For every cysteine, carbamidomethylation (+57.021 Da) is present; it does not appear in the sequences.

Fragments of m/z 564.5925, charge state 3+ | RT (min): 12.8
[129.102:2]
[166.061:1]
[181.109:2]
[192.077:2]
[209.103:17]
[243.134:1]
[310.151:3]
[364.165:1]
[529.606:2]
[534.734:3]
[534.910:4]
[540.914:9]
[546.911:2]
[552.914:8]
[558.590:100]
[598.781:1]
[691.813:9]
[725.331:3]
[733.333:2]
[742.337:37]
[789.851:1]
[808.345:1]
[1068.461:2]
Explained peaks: 364.165 y(3) +CGK, 808.345 y(7), 1068.461 y(9) +PY, 534.734 y(9)++, 598.781 y(10)++ +K, 691.813 y(12)++ +GE, 742.337 y(13)++ +T, 540.914 y(14)+++ +H, 209.103 b(2) +AH, 310.151 b(3) +T, 129.102 y(1)-H2O, 733.333 y(13)-H2O++, 181.109 a(2), 558.590 precursor-H2O+++
What it could be:
* AHTGEKPYGCQVCGK (fairly confident)
Chemical formula: C70H110N22O23S2; Error: +0.1 ppm; Backbone bonds with an ion: 7 of 14; Measured neutral mass: 1690.756 Da

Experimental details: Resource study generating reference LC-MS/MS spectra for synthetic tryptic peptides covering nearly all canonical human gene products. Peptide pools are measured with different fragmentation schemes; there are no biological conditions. Recorded for this sample: run type: standard. Fragmentation was carried out by HCD. Origin: chemical peptide synthesis.